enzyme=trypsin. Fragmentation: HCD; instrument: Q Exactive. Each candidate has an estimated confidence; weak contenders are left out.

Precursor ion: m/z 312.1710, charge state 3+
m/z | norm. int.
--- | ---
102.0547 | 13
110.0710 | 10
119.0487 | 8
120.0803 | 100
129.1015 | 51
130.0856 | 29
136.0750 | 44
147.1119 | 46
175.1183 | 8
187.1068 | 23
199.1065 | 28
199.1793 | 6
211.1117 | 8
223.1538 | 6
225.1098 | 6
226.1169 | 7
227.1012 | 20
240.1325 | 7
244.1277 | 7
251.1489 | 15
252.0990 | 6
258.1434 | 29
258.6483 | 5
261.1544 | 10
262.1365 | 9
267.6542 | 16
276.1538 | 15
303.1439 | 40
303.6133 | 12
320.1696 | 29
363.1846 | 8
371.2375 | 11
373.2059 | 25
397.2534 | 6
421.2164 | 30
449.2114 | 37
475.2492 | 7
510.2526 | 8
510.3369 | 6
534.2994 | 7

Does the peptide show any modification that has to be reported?
The answer is no.

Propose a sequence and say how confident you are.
{"YRELPEK": "fairly confident"}

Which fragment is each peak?
immonium E = 102.0547, y1-H2O = 129.1015, y1-NH3 = 130.0856, immonium Y = 136.0750, y1 = 147.1119, y3(2+) = 187.1068, internal-PE-CO = 199.1065, b3(2+) = 225.1098, internal-PE = 227.1012, y2-H2O = 258.1434, y2 = 276.1538, b2-NH3 = 303.1439, b2 = 320.1696, y3 = 373.2059, a3 = 421.2164, b3 = 449.2114

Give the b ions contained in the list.
b2 and b3.

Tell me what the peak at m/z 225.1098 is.
For m/z 225.1098, the assignment is b3(2+): the first 3 residues (YRE), charge 2+.

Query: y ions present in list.
y1, y2 and y3.